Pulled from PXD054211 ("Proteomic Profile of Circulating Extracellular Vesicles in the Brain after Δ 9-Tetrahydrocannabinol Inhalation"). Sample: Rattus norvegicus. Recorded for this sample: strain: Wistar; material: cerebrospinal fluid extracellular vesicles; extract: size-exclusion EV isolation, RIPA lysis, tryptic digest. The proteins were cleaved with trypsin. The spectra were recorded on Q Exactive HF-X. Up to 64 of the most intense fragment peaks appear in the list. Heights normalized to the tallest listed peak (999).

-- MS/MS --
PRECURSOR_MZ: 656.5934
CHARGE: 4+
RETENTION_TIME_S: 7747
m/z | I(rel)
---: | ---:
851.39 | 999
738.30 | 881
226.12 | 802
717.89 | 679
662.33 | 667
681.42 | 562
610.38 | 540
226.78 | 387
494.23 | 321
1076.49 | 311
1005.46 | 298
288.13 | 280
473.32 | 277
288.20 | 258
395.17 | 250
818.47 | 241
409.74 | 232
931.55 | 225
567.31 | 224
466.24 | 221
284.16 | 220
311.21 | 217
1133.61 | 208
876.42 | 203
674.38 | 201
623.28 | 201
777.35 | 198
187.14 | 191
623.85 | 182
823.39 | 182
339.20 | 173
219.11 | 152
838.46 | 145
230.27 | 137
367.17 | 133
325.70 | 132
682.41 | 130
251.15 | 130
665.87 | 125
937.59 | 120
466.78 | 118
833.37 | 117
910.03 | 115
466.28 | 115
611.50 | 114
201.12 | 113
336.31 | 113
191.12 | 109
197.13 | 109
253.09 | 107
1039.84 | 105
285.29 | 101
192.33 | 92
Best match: AADHVEDLPGALSTLSDLHAHK(+57.02)LR (fair, 80%) or AADHVEDLPGALSTLSDLHAH(+57.02)KLR (speculative, 10%)
Measured neutral mass: 2622.344 Da
Peaks accounted for, assuming the first: 288.20 = y2, 473.32 = y3, 610.38 = y4, 681.42 = y5, 818.47 = y6, 409.74 = y6^2, 931.55 = y7, 466.28 = y7^2, 1133.61 = y9, 567.31 = y9^2, 623.85 = y10^2, 674.38 = y11^2, 717.89 = y12^2, 838.46 = y15^2, 395.17 = b4, 494.23 = b5, 623.28 = b6, 738.30 = b7, 851.39 = b8, 1005.46 = b10, 1076.49 = b11, 665.87 = y11-NH3^2, 833.37 = b8-H2O, 367.17 = a4, 466.24 = a5, 823.39 = a8, 201.12 = int LS, 226.12 = int PGA, 251.15 = int LH, 253.09 = int DH, 339.20 = int LPGA, 466.78 = y7^2 isotope